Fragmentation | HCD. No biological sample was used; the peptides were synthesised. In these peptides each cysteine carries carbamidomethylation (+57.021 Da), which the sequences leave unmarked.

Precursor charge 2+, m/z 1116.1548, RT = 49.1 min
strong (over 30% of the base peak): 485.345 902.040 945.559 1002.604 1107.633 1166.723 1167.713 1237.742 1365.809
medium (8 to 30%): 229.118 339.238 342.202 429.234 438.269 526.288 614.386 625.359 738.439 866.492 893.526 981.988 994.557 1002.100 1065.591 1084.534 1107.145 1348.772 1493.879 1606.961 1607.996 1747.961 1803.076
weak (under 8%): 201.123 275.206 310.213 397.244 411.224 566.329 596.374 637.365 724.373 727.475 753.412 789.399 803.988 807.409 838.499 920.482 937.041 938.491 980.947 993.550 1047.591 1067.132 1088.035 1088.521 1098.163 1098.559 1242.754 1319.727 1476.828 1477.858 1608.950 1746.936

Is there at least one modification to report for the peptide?
None to report.

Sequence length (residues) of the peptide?
Length: 20 residues.

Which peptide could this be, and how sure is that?
VELSPVLQQAPTQLLEPLKK [confident, 99%]

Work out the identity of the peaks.
201.123 a2
229.118 b2
275.206 y2
310.213 internal PVL
339.238 internal PLK
342.202 b3
397.244 internal LSPV
411.224 b4-H2O
429.234 b4
438.269 internal PVLQ
485.345 y4
526.288 b5
566.329 internal PVLQQ
596.374 y5-H2O
614.386 y5
625.359 b6
637.365 internal PVLQQA
727.475 y6
738.439 b7
803.988 y14(2+)
838.499 a8
866.492 b8
893.526 y16-NH3(2+)
902.040 y16(2+)
937.041 y17-NH3(2+)
945.559 y17(2+)
994.557 b9
1002.100 y18(2+)
1002.604 y18(2+) M+1
1047.591 b10-H2O
1065.591 b10
1107.145 precursor-H2O(2+)
1107.633 precursor-NH3(2+)
1166.723 y10
1237.742 y11
1348.772 y12-NH3
1365.809 y12
1476.828 y13-NH3
1493.879 y13
1606.961 y14
1803.076 y16

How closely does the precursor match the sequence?
The expected m/z is 1116.1541, making the error +0.6 ppm.

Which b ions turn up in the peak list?
b2, b3, b4, b5, b6, b7, b8, b9 and b10.

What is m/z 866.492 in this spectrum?
Identity of m/z 866.492: b8 - the first 8 residues (VELSPVLQ), charge 1+.

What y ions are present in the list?
y2, y4, y5, y6, y10, y11, y12, y13, y14, y16, y17 and y18.